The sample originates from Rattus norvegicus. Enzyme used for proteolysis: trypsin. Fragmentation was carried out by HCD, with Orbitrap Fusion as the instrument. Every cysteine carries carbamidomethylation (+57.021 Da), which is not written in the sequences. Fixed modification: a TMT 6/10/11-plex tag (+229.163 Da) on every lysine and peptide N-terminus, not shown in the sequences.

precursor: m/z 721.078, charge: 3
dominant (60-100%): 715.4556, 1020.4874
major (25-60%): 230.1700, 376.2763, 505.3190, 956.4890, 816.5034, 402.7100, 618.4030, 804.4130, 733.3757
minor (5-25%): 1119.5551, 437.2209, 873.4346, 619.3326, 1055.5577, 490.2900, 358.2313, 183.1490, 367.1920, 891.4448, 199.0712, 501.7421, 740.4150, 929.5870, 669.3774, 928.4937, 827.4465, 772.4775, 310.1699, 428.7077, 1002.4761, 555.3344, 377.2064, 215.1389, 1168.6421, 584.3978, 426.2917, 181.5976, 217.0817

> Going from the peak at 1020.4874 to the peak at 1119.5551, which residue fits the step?
A residue mass of 99.0684, that of valine (V), matches the observed gap of 99.0677.

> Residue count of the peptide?
15 residues in total.

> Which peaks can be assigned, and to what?
376.2763,y1 +K
505.3190,y2 +E
618.4030,y3 +L
715.4556,y4 +P
358.2313,y4++
816.5034,y5 +T
929.5870,y6 +I
377.2064,b1 +M[Oxidation]
490.2900,b2 +I
619.3326,b3 +E
733.3757,b4 +N
804.4130,b5 +A
891.4448,b6 +S
1020.4874,b7 +E
1119.5551,b8 +V
426.2917,b2-CH4SO
555.3344,b3-CH4SO
669.3774,b4-CH4SO
740.4150,b5-CH4SO
827.4465,b6-CH4SO
873.4346,b6-H2O
956.4890,b7-CH4SO
1002.4761,b7-H2O
1055.5577,b8-CH4SO
1168.6421,b9-CH4SO
199.0712,int(SE-H2O)
215.1389,int(IT)
217.0817,int(SE)
230.1700,tag ion

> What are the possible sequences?
M[Oxidation]IENASEVLITPLEK (confident)

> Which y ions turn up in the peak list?
y1, y2, y3, y4, y5 and y6.

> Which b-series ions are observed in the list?
b1, b2, b3, b4, b5, b6, b7 and b8.

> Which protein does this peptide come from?
Rho GTPase-activating protein 26 (Arhgap26, A0A8I6APL5), residues 104 to 118.